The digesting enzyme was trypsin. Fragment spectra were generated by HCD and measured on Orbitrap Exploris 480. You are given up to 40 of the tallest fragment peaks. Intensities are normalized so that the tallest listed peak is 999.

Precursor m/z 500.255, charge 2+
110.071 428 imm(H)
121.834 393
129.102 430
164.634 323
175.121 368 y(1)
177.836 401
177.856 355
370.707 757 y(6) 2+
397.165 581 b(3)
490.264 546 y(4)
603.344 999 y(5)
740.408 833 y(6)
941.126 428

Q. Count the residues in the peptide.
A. It has 8 residues.

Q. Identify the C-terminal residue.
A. Residue: arginine (R).

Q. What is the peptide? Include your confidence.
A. MQHLTVDR - 0.98

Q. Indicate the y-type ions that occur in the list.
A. y1, y4, y5 and y6.

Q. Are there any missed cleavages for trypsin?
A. The peptide contains none.

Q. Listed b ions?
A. b3.